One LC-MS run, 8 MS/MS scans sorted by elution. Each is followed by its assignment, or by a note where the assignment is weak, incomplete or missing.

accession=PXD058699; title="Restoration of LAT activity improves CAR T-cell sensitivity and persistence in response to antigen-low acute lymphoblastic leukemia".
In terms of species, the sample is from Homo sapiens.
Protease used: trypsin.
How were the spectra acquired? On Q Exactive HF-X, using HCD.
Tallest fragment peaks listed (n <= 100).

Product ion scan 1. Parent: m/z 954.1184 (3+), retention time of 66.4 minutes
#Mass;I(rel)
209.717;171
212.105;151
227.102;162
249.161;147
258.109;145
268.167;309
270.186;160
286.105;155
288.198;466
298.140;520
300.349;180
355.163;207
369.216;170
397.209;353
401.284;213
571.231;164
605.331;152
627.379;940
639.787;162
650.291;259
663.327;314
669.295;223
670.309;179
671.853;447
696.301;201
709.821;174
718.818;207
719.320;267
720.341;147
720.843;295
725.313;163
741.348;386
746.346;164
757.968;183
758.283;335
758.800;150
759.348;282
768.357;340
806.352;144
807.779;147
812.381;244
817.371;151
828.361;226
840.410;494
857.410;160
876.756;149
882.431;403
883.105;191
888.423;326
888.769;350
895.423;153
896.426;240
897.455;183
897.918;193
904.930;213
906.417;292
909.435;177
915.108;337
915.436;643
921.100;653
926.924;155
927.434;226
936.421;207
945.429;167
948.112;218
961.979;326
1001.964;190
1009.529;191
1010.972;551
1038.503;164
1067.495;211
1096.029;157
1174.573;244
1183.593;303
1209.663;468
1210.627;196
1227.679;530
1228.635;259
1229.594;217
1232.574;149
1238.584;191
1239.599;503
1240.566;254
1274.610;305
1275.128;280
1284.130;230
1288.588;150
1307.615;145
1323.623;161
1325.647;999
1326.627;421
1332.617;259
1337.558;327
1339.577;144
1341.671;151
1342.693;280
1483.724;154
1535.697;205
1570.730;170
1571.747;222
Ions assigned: y2 +HK[Label:2H(4)] 288.20 | y3 +L 401.28 | y5 +PE 627.38 | y7 +TS[Phospho] 895.42 | y11 1325.65 | y11(2+) 663.33 | y13 +GT 1483.72 | y14 +S 1570.73 | y16(2+) +SH 897.92 | y18(2+) +PE 1010.97 | y20(2+) +GL 1096.03 | y23(2+) +GSE 1232.57 | y25(2+) +AE 1332.62 | y26(3+) +P 921.10 | b3 +VPA 268.17 | b4 +E 397.21 | b7 +GSE 670.31 | b9 +GL 840.41 | b16 1535.70 | b16(2+) 768.36 | b19(2+) +PGY 926.92 | y2-18 270.19 | y11-98 1227.68 | y18-98(2+) 961.98 | y18-18(2+) 1001.96 | y23-98(2+) 1183.59 | y24-17(2+) 1288.59 | y25-18(2+) 1323.62 | b16-18(2+) 759.35 | a4 369.22 | p-18(3+) 948.11 | int(AEG) 258.11 | int(PAE) 298.14 | int(PAEG) 355.16 | b19(2+) 13C 927.43 | y14 13C 1571.75
First choice: VPAEGSEGLPESHSGTPGYLTS[Phospho]PELHK[Label:2H(4)]
Posterior probability: 0.85
Not ruled out: VPAEGSEGLPESHSGTPGYLT[Phospho]SPELHK[Label:2H(4)] 0.10

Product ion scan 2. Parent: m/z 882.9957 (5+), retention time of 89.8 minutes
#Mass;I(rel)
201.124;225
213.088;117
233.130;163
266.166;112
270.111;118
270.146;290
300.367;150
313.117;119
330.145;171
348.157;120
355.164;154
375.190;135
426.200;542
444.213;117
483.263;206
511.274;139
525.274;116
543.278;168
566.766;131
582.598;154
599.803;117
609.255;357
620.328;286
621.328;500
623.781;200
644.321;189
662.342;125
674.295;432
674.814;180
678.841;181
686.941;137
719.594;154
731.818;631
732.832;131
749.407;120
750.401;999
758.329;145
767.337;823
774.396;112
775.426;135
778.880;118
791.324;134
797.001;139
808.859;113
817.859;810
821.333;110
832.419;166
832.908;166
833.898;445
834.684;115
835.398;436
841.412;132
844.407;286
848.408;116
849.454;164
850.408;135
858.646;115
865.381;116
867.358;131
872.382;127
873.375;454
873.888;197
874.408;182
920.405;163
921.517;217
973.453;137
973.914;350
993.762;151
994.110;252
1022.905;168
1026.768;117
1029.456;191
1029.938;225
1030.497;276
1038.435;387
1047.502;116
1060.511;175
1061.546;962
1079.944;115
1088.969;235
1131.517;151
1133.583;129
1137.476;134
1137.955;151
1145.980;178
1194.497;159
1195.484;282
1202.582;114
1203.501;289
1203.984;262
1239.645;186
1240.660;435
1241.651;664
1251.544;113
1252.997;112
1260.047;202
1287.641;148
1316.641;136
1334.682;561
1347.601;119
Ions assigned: y4 483.26 | y5 +H 620.33 | y7 +SH 844.41 | y8 +E 973.45 | y10 +AS 1131.52 | y11(2+) +D 623.78 | y12 +T 1347.60 | y12(2+) 674.30 | y13(2+) +D 731.82 | y14(2+) +A 767.34 | y15(2+) +T 817.86 | y18(2+) +S[Phospho]DQ 1022.91 | y20(2+) +TE 1137.96 | b4 375.19 | b9 921.52 | b11 +PD 1133.58 | b13 +SN 1334.68 | b16(2+) +PYS 841.41 | y4-18(2+) 233.13 | y14-18(2+) 758.33 | y15-18(2+) 808.86 | y16-17(2+) 873.38 | y18-98(2+) 973.91 | y19-98(2+) 1038.44 | y20-98(2+) 1088.97 | y21-98(2+) 1145.98 | y22-98(2+) 1203.50 | y23-98(2+) 1260.05 | b3-18 270.15 | b5-18 444.21 | b6-18 543.28 | b13-18 1316.64 | b16-18(2+) 832.42 | b16-17(2+) 832.91 | b20-17(2+) 1060.51 | int(SI) 201.12 | int(DP) 213.09 | int(PYS-18) 330.15 | int(PYS) 348.16
First choice: SSISSVLK[Label:2H(4)]DPDSNPYSLLDNTES[Phospho]DQTADTDASESHHSTNR[Label:13C(6)]
Posterior probability: 0.95
Not ruled out: none

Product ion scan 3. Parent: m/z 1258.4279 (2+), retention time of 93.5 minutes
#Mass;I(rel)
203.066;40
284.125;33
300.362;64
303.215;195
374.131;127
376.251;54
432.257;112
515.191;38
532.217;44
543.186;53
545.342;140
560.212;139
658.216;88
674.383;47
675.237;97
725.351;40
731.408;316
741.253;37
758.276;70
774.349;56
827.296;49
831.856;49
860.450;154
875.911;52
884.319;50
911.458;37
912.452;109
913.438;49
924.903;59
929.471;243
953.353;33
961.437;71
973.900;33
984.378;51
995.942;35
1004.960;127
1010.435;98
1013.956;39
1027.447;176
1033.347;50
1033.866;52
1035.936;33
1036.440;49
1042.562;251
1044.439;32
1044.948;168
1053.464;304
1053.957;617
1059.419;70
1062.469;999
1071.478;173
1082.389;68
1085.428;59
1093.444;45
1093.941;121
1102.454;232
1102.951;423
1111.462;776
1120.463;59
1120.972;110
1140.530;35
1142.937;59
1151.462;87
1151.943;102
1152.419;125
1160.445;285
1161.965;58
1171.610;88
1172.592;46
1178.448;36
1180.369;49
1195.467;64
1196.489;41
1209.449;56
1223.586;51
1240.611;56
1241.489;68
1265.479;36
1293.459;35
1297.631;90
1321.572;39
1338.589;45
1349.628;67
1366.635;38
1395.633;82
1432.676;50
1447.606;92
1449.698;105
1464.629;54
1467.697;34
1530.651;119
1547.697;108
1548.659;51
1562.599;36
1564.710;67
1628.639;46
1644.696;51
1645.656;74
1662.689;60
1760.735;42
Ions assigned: y2 +KR 303.22 | y3 +E 432.26 | y4 +L 545.34 | y5 +E 674.38 | y6 +G 731.41 | y7 +E 860.45 | y8 +S[Phospho] 1027.45 | y9 +L 1140.53 | b2 +DS 203.07 | b4 +GN 374.13 | b5 +W 560.21 | b6 +D 675.24 | y8-98 929.47 | y9-98 1042.56 | y10-98 1171.61 | y11-98 1338.59 | b5-17 543.19 | b6-17 658.22 | b7-98 758.28 | a5 532.22
First choice: DSGNWDT[Phospho]S[Phospho]GS[Phospho]ELS[Phospho]EGELEKR
Posterior probability: 0.99
Not ruled out: none

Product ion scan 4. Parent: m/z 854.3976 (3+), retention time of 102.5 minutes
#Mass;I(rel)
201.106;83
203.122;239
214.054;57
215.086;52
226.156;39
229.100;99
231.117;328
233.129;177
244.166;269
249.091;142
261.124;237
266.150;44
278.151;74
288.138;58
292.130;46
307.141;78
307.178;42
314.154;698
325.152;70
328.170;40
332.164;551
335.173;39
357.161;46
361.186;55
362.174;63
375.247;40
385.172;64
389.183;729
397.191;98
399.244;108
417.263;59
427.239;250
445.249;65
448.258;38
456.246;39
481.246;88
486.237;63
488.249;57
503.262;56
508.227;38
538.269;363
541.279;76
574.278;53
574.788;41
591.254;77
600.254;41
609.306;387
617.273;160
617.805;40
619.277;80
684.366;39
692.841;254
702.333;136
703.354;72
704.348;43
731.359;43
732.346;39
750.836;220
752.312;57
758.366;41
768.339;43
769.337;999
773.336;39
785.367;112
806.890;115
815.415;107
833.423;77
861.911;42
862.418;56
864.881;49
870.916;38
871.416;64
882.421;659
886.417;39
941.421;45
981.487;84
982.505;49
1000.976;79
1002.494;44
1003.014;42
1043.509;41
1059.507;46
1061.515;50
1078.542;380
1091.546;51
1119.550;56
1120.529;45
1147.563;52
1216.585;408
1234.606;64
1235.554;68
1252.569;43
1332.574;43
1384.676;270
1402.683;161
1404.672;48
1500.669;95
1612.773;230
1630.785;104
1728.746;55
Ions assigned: y4 481.25 | y5 +G 538.27 | y6 +A 609.31 | y7 +C[Carbamidomethyl] 769.34 | y7(2+) 385.17 | y8 +I 882.42 | y9 +V 981.49 | y10 +P 1078.54 | y12 +SS[Phospho] 1332.57 | y14 +PA 1500.67 | y14(2+) 750.84 | y16 +PM 1728.75 | y16(2+) 864.88 | b2 +VM 231.12 | b3 +T 332.16 | b4 +I 445.25 | b7 +PYQ 833.42 | b9 +PM 1061.52 | y5-17(2+) 261.12 | y7-17 752.31 | y11-98 1147.56 | y12-98 1234.61 | y12-98(2+) 617.81 | y14-98 1402.68 | y16-98 1630.79 | b3-18 314.15 | b4-18 427.24 | b7-18 815.42 | b9-18 1043.51 | a2 203.12 | int(PM-28) 201.11 | int(PM) 229.10 | int(YQ) 292.13 | int(QPM) 357.16 | int(PYQ) 389.18 | int(PMPA) 397.19 | int(PYQP) 486.24 | int(PVIC[Carbamidomethyl]A) 541.28 | int(PYQPM) 617.27
First choice: VMTIPYQPMPASS[Phospho]PVIC[Carbamidomethyl]AGGQDR[Label:13C(6)]
Posterior probability: 0.95
Not ruled out: none

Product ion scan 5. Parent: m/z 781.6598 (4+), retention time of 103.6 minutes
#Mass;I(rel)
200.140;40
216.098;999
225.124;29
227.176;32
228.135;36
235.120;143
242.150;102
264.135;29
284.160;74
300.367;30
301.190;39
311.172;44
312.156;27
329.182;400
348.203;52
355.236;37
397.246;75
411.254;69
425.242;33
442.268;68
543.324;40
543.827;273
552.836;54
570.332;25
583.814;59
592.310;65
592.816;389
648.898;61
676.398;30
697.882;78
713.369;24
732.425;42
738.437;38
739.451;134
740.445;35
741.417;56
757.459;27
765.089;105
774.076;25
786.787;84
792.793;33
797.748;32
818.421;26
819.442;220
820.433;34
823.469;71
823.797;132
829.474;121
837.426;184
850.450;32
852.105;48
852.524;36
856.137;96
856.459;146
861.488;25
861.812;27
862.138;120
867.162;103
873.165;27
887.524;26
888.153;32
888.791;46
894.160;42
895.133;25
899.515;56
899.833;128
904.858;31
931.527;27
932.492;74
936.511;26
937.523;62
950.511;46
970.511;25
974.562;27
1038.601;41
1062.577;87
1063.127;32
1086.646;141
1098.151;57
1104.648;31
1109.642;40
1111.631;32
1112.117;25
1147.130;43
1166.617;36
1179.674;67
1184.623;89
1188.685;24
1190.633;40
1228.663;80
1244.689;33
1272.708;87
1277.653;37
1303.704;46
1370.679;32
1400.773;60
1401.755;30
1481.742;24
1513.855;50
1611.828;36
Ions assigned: y3 +PYK[Label:2H(4)] 411.25 | y6 +PR[Label:13C(6)]S[Phospho] 837.43 | y7 +I 950.51 | y9 +PH 1184.62 | y9(2+) 592.82 | y11(2+) +PI 697.88 | y19(3+) 774.08 | y20(3+) +A 797.75 | y21(2+) +Y 1277.65 | y21(3+) 852.11 | y23(3+) +LQ 932.49 | b2 +TN 216.10 | b3 +I 329.18 | b4 +L 442.27 | b5 +Q 570.33 | b17(2+) 970.51 | y6-98 739.45 | y9-98 1086.65 | y9-18 1166.62 | y9-98(2+) 543.83 | y9-18(2+) 583.81 | y11-98(2+) 648.90 | y16-98(2+) 936.51 | y20-98(2+) 1147.13 | y21-98(2+) 1228.66 | b3-18 311.17 | b3-17 312.16 | b4-17 425.24 | a3 301.19 | int(NI-28) 200.14 | int(IL) 227.18 | int(NI) 228.14 | int(PH) 235.12 | int(LQ) 242.15 | int(IPH) 348.20 | int(ILQ) 355.24
First choice: TNILQYASTR[Label:13C(6)]PPTLS[Phospho]PIPHIPR[Label:13C(6)]S[Phospho]PYK[Label:2H(4)]
Posterior probability: 0.75
Not ruled out: TNILQYASTR[Label:13C(6)]PPT[Phospho]LSPIPHIPR[Label:13C(6)]S[Phospho]PYK[Label:2H(4)] 0.05

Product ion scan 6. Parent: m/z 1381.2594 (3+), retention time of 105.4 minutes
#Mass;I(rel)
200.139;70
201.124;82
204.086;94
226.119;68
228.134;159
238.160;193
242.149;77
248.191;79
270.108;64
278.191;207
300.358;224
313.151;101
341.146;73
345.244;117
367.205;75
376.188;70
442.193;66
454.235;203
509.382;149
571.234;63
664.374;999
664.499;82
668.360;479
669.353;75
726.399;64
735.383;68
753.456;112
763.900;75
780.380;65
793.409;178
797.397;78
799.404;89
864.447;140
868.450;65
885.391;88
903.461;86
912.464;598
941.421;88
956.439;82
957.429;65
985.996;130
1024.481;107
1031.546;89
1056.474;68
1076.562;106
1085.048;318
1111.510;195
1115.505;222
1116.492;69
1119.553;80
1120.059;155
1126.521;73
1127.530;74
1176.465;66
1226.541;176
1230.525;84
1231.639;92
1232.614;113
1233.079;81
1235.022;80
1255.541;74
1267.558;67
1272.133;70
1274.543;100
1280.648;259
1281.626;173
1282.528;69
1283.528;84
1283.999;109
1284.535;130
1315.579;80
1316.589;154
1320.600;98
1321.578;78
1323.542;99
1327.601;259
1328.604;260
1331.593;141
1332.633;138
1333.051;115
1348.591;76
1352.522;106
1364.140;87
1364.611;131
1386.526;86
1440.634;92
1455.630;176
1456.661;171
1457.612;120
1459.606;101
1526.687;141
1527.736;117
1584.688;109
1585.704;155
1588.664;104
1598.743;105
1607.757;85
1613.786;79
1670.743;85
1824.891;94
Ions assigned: y2 +PR[Label:13C(6)] 278.19 | y4 +K[Label:2H(4)]V 509.38 | y6 +ED 753.46 | y8 +YD 1031.55 | y10 +SL 1231.64 | y12(2+) +HT 735.38 | y13(2+) +G 763.90 | y14(2+) +A 799.40 | y16(2+) +PE 912.46 | y17(2+) +F 986.00 | y19(2+) +PT 1085.05 | b3 +IFD 376.19 | y16-18(2+) 903.46 | y20-98(2+) 1119.55 | y23-98(2+) 1280.65 | y23-18(2+) 1320.60 | y24-98(2+) 1364.14 | b12-98 1386.53 | b28-98(2+) 1588.66 | p-98(3+) 1348.59 | y20-98(2+) 13C 1120.06
First choice: IFDEVM[Oxidation]GC[Carbamidomethyl]FSDS[Phospho]PPQS[Phospho]PTFPEAGHTSLYDEDK[Label:2H(4)]VPR[Label:13C(6)]
Posterior probability: 0.85
Not ruled out: none

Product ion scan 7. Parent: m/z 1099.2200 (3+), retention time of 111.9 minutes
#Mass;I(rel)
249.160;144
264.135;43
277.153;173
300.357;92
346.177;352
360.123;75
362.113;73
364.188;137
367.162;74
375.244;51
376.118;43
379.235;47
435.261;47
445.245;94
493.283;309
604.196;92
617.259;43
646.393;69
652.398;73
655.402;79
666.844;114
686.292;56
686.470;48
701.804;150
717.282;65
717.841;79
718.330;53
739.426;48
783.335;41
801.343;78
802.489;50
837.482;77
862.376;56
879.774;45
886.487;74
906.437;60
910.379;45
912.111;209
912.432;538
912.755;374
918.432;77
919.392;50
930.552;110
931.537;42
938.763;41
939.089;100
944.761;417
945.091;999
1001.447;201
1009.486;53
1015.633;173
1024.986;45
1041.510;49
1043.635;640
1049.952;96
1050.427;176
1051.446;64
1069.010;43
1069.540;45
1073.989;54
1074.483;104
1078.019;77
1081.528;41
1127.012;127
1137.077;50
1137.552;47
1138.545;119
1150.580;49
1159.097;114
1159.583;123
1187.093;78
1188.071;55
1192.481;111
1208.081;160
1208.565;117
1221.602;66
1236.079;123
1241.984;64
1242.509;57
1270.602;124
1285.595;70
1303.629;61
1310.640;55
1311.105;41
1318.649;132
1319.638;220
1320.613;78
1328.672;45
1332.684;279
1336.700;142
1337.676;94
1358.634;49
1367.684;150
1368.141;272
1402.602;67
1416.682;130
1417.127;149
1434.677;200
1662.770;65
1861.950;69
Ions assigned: y5 493.28 | y8 +STT[Phospho] 862.38 | y14 1434.68 | y14(2+) 717.84 | y19(2+) 1001.45 | y22(2+) +PPG 1127.01 | b6 646.39 | b8 +GV 802.49 | b9 +Q 930.55 | b10 +L 1043.64 | y13-17 1320.61 | y14-98 1336.70 | y14-18 1416.68 | y22-98(2+) 1078.02 | a10 1015.63
First choice: R[Label:13C(6)]VVLGDGVQLPPGDYSTTPGGTLFSTT[Phospho]PGGTR[Label:13C(6)]
Posterior probability: 0.45
Not ruled out: R[Label:13C(6)]VVLGDGVQLPPGDYSTTPGGTLFS[Phospho]TTPGGTR[Label:13C(6)] 0.30; R[Label:13C(6)]VVLGDGVQLPPGDYSTTPGGTLFST[Phospho]TPGGTR[Label:13C(6)] 0.10

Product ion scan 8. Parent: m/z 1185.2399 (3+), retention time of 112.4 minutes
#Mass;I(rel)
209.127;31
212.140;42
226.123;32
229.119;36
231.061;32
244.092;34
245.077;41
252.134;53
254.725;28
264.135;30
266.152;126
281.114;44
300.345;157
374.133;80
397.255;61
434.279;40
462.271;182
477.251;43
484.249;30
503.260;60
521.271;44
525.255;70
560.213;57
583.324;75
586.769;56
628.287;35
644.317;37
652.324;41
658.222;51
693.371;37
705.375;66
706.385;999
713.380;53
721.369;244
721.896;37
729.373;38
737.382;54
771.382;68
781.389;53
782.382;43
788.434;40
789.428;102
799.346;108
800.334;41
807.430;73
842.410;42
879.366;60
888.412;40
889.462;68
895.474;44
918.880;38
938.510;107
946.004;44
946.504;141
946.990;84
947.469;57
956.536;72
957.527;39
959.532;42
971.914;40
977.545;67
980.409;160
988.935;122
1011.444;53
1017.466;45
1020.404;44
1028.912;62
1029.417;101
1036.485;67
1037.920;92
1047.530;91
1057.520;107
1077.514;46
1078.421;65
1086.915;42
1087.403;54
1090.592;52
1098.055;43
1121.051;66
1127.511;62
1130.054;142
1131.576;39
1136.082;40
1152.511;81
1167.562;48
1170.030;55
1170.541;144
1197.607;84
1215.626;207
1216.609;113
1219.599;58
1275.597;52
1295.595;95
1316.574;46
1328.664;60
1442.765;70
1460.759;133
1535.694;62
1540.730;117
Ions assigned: y6 706.39 | y7 +T 807.43 | y9 +GL 977.55 | y12 +GT[Phospho]L 1328.66 | y14 +PD 1540.73 | y22(2+) 1170.03 | b6 525.26 | b8 +PV 721.37 | b10 +PA 889.46 | b12 +GT 1047.53 | b14 +PA 1215.63 | y7-18 789.43 | y9-18 959.53 | y14-98 1442.77 | y14-98(2+) 721.90 | y22-98(2+) 1121.05 | y25-18(2+) 1295.60 | b14-18 1197.61 | int(PPG) 252.13 | int(PPA) 266.15 | int(PPAPV) 462.27 | int(PPGPAT) 521.27 | y22(2+) 13C 1170.54
First choice: GAMPPAPVPAGTPAPPGPATMM[Oxidation]PDGT[Phospho]LGLTPPTTER[Label:13C(6)]
Posterior probability: 0.40
Not ruled out: GAMPPAPVPAGTPAPPGPATM[Oxidation]MPDGT[Phospho]LGLTPPTTER[Label:13C(6)] 0.30; GAMPPAPVPAGTPAPPGPATM[Oxidation]MPDGTLGLT[Phospho]PPTTER[Label:13C(6)] 0.20